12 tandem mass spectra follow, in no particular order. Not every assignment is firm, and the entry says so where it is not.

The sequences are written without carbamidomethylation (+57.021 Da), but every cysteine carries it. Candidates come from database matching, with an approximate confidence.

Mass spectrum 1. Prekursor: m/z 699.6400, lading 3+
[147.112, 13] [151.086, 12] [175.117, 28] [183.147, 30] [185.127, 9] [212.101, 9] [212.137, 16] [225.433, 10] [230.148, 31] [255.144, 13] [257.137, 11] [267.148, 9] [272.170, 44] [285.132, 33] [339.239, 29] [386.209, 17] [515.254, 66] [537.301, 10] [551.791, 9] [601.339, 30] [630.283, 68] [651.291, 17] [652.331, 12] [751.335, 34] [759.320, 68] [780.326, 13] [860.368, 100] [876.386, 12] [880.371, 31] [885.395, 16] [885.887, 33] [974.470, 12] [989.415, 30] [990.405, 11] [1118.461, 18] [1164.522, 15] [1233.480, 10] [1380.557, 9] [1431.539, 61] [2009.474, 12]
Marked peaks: 175.117 -> y1 +R, 272.170 -> y2 +P, 386.209 -> y3 +N, 515.254 -> y4 +E, 630.283 -> y5 +D, 759.320 -> y6 +E, 860.368 -> y7 +T, 989.415 -> y8 +E, 1118.461 -> y9 +E, 1233.480 -> y10 +D, 230.148 -> b2 +KT, 255.144 -> y2-NH3, 1431.539 -> y12-H3PO4, 780.326 -> y13-H3PO4^2, 885.395 -> y15-H3PO4^2, 212.137 -> b2-H2O, 212.101 -> int NP, 339.239 -> int PIK, 885.887 -> y15-H3PO4^2 iso1, 990.405 -> y8 iso1
Proposed sequence: KTPIKS(+79.97)EDEETEDENPR
Assignment confidence: high, 99%
Chemical formula: C82H134N23O39P | Stretches of unproven order: K1-T2, P3-E7

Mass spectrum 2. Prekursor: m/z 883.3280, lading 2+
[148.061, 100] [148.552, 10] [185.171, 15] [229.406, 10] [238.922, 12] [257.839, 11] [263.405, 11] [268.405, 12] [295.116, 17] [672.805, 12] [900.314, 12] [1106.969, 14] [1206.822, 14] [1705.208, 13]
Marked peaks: no assignments
Proposed sequence: unidentified

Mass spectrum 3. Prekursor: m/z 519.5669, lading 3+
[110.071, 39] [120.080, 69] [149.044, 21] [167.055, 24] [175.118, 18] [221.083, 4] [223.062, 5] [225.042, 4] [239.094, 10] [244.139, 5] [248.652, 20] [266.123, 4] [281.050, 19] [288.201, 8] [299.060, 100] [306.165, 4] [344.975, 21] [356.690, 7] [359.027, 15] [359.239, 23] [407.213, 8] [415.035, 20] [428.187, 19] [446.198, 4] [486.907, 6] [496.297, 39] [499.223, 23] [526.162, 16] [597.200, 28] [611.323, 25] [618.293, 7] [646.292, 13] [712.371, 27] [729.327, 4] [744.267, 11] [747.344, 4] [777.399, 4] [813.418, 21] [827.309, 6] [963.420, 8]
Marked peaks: 175.118 -> y1 +R, 288.201 -> y2 +L, 359.239 -> y3 +A, 496.297 -> y4 +H, 248.652 -> y4^2, 611.323 -> y5 +D, 306.165 -> y5^2, 712.371 -> y6 +T, 356.690 -> y6^2, 813.418 -> y7 +T, 407.213 -> y7^2, 244.139 -> b2 +RS, 526.162 -> b4 +S(+79.97)D, 597.200 -> b5 +A, 744.267 -> b6 +F, 428.187 -> b4-H3PO4, 499.223 -> b5-H3PO4, 646.292 -> b6-H3PO4, 747.344 -> b7-H3PO4, 827.309 -> b7-H2O, 963.420 -> b9-H3PO4, 486.907 -> prec-H3PO4^3, 110.071 -> immonium H, 120.080 -> immonium F
Proposed sequence: RSS(+79.97)DAFTTDHALR
Assignment confidence: medium, 80%
Next best: RS(+79.97)SDAFTTDHALR - very low, 15%
Localization is not certain.

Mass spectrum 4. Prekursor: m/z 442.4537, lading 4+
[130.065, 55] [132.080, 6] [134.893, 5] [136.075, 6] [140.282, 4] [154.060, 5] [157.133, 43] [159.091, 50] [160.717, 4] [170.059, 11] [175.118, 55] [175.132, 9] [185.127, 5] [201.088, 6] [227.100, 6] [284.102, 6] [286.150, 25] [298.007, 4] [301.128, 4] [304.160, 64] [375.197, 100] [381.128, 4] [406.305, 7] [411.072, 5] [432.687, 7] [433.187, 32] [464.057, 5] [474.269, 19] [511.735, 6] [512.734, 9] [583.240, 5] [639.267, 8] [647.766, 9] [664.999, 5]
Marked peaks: no assignments
Proposed sequence: none found

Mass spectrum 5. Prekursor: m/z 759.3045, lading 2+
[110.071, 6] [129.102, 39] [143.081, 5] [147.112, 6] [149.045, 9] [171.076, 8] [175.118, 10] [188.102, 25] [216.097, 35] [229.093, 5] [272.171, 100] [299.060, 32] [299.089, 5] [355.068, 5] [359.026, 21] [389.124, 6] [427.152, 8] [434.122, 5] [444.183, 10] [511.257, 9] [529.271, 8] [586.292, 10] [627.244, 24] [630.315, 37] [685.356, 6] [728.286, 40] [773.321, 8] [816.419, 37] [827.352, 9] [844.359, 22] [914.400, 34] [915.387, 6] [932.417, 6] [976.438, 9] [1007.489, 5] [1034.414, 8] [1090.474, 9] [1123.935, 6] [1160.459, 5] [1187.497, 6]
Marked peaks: 175.118 -> y1 +R, 272.171 -> y2 +P, 627.244 -> y5 +STS(+79.97), 728.286 -> y6 +T, 827.352 -> y7 +V, 914.400 -> y8 +S, 216.097 -> b2 +NT, 444.183 -> b4 +NN, 529.271 -> y5-H3PO4, 630.315 -> y6-H3PO4, 816.419 -> y8-H3PO4, 976.438 -> y9-H3PO4, 1090.474 -> y10-H3PO4, 427.152 -> b4-NH3, 188.102 -> a2, 229.093 -> int NN, 389.124 -> int NNC
Proposed sequence: NTNNCSVTSTS(+79.97)PR
Assignment confidence: fairly high, 95%
Chemical formula: C54H93N20O27PS | Stretches of unproven order: N1-T2, S9-S11

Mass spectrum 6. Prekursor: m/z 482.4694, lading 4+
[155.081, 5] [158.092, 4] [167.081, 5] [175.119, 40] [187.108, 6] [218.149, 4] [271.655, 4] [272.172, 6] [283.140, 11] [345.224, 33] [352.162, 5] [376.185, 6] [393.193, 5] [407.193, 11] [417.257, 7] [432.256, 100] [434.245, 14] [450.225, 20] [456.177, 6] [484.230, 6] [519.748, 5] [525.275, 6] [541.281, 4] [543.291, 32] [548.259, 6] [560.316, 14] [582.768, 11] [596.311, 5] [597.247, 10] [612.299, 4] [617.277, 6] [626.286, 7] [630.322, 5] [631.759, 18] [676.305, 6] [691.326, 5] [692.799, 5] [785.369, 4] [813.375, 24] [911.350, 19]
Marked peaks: 175.119 -> y1 +R, 345.224 -> y3 +GL, 432.256 -> y4 +S, 560.316 -> y5 +Q, 911.350 -> b7, 456.177 -> b7^2, 597.247 -> b11^2, 158.092 -> y1-NH3, 543.291 -> y5-NH3, 271.655 -> y5-H2O^2, 630.322 -> y6-NH3, 813.375 -> b7-H3PO4, 407.193 -> b7-H3PO4^2, 484.230 -> b9-H3PO4^2, 519.748 -> b10-H3PO4^2, 548.259 -> b11-H3PO4^2, 631.759 -> b12-H2O^2, 155.081 -> int PG, 283.140 -> int PGAG
Proposed sequence: SRHS(+79.97)PEHPGAGSSQSGLR
Assignment confidence: fairly high, 85%
Next best: S(+79.97)RHSPEHPGAGSSQSGLR - very low, 10%
Localization is not certain.
Chemical formula: C74H120N29O30P | Stretches of unproven order: S1-H7, P8-G11, G16-L17

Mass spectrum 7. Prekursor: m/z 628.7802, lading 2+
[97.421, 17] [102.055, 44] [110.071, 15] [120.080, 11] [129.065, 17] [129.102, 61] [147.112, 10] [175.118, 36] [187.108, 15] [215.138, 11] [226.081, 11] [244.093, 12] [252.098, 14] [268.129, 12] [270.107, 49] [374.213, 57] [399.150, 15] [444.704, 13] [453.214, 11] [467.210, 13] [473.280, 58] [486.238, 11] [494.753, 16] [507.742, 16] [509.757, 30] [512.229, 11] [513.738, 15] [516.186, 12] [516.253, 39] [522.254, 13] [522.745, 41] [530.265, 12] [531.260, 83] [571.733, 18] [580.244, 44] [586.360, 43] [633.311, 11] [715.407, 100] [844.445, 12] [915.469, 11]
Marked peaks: 175.118 -> y1 +R, 374.213 -> y3 +AQ, 473.280 -> y4 +V, 586.360 -> y5 +L, 715.407 -> y6 +E, 844.445 -> y7 +E, 244.093 -> b3-H3PO4, 102.055 -> immonium E
Proposed sequence: S(+79.97)SSAEELVAQR
Assignment confidence: low, 40%
Next best: SS(+79.97)SAEELVAQR - very low, 30%; SSS(+79.97)AEELVAQR - very low, 30%
Localization is not certain.

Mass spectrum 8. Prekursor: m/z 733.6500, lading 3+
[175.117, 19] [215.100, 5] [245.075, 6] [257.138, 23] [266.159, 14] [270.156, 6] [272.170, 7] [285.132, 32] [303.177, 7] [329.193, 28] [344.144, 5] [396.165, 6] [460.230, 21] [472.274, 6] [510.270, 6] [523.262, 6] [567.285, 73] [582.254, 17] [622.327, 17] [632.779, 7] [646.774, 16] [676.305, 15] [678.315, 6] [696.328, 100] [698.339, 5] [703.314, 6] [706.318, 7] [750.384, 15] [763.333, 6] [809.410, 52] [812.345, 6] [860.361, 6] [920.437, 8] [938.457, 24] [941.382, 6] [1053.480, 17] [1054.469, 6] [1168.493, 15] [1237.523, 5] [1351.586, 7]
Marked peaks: 175.117 -> y1 +R, 510.270 -> y4 +SFT, 567.285 -> y5 +G, 696.328 -> y6 +E, 809.410 -> y7 +L, 938.457 -> y8 +E, 1053.480 -> y9 +D, 1168.493 -> y10 +D, 266.159 -> b2 +HK, 523.262 -> b4 +EQ, 622.327 -> b5 +V, 750.384 -> b6 +Q, 678.315 -> y6-H2O, 920.437 -> y8-H2O, 1237.523 -> y11-H3PO4, 1351.586 -> y12-H3PO4, 582.254 -> b10-H3PO4^2, 646.774 -> b11-H3PO4^2, 703.314 -> b12-H3PO4^2, 245.075 -> int DE, 1054.469 -> y9 iso1
Proposed sequence: HKEQVQNS(+79.97)DDELEGSFTR
Assignment confidence: high, 99%
Chemical formula: C87H136N27O38P | Stretches of unproven order: H1-K2, E3-Q4, N7-S8, S15-T17

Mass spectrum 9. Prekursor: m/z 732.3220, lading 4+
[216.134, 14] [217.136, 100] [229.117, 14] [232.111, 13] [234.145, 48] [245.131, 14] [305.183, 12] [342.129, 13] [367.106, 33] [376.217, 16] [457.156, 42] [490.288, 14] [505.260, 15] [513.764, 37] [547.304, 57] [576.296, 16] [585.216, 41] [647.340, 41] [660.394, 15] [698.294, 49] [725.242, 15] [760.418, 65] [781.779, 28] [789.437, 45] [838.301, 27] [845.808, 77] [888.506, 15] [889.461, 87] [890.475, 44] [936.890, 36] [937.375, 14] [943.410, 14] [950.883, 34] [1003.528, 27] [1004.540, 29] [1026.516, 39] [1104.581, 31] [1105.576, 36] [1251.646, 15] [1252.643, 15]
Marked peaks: no assignments
Proposed sequence: unknown

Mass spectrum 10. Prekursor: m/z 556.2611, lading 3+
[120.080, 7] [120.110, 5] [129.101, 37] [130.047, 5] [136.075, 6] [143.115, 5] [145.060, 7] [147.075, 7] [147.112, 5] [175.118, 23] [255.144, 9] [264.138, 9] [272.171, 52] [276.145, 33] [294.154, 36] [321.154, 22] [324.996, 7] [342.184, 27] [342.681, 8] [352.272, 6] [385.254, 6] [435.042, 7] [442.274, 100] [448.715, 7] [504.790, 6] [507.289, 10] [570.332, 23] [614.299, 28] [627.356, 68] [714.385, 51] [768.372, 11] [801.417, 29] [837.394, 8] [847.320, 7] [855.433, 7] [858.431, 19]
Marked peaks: 175.118 -> y1 +R, 272.171 -> y2 +P, 385.254 -> y3 +L, 442.274 -> y4 +G, 570.332 -> y5 +Q, 627.356 -> y6 +G, 714.385 -> y7 +S, 801.417 -> y8 +S, 858.431 -> y9 +G, 294.154 -> b3 +GVH, 255.144 -> y2-NH3, 276.145 -> b3-H2O, 264.138 -> b6-H2O^2, 614.299 -> b7-H3PO4, 768.372 -> b9-H3PO4, 129.101 -> a2, 145.060 -> int GS
Proposed sequence: GVHPPGS(+79.97)PGSSGQGLPR
Assignment confidence: high, 99%
Chemical formula: C67H108N23O25P | Stretches of unproven order: G1-H3, P4-P8

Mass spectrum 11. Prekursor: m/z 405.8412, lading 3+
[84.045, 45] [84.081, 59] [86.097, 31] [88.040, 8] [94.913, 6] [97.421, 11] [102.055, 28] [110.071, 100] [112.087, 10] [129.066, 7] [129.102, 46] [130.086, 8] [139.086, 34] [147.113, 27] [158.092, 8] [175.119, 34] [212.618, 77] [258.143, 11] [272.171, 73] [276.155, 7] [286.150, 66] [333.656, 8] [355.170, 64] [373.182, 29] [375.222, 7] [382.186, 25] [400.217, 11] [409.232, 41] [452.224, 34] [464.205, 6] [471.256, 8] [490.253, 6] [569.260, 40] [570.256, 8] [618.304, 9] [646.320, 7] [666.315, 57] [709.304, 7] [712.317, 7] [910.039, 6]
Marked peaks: 175.119 -> y1 +R, 272.171 -> y2 +P, 409.232 -> y3 +H, 569.260 -> y4 +C, 666.315 -> y5 +P, 333.656 -> y5^2, 382.186 -> y6^2 +P, 286.150 -> b2 +RE, 158.092 -> y1-NH3, 355.170 -> b3-H3PO4, 452.224 -> b4-H3PO4, 709.304 -> b6-H3PO4, 373.182 -> prec-H3PO4^3, 84.045 -> immonium E-H2O, 102.055 -> immonium E, 110.071 -> immonium H, 112.087 -> immonium R-NH3, 570.256 -> y4 iso1
Proposed sequence: RES(+79.97)PPCHPR
Assignment confidence: high, 99%
Chemical formula: C46H75N18O17PS | Stretches of unproven order: R1-E2

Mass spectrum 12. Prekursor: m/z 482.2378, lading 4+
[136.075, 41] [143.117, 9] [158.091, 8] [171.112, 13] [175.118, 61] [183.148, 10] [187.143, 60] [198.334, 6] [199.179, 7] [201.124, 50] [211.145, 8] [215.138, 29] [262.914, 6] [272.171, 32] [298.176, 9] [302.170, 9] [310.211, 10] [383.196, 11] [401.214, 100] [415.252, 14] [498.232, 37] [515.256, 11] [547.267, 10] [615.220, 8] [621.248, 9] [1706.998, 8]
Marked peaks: no assignments
Proposed sequence: unidentified

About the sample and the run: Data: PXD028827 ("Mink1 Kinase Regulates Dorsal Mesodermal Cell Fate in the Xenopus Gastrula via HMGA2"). The sample is from Xenopus tropicalis. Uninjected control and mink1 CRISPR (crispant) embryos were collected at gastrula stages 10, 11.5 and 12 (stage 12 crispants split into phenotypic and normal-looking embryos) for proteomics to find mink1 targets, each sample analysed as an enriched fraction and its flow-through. Recorded on LTQ Orbitrap Elite.